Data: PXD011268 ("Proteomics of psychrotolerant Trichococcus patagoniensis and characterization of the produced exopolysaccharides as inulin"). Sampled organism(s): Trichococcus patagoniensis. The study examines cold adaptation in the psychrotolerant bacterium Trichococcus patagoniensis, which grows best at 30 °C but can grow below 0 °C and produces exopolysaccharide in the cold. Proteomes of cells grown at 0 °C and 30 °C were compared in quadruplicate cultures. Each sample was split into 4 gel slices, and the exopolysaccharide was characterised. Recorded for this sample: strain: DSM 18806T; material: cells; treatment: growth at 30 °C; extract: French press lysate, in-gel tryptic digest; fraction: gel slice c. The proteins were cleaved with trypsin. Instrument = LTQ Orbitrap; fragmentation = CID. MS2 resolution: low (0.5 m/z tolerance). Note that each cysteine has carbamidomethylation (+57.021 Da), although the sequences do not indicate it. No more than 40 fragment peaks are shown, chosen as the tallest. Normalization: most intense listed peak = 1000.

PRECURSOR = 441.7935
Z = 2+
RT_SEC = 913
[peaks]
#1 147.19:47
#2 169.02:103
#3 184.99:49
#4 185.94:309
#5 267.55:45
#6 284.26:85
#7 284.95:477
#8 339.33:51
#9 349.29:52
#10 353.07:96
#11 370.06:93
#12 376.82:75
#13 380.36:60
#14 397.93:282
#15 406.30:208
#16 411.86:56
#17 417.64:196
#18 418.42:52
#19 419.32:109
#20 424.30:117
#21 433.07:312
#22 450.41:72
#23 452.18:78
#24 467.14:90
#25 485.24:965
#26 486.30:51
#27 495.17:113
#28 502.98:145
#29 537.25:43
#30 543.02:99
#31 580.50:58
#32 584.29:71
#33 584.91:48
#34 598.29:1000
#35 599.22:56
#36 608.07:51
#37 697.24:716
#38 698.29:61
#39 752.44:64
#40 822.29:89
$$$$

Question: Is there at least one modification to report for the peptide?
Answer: No reportable modification.

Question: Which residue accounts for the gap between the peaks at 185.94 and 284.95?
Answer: The difference is 99.01, which corresponds to valine (V), residue mass 99.07.

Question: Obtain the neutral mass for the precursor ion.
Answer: By the relation M = (m/z − 1.00728) × 2, M is 881.572 Da.

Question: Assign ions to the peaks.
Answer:
- 485.24: y4
- 598.29: y5 +I
- 697.24: y6 +V
- 349.29: y6^2
- 406.30: y7^2 +N
- 185.94: b2 +AN
- 284.95: b3 +V
- 495.17: b5 +IP
- 169.02: b2-NH3
- 370.06: y3-H2O or a4
- 467.14: a5 or y4-H2O
- 433.07: precursor-H2O^2
- 486.30: y4+i
- 599.22: y5+i
- 698.29: y6+i

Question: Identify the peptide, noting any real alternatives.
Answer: ANVIPIKK
Chance of being right: 0.99

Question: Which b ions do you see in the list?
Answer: b2, b3 and b5.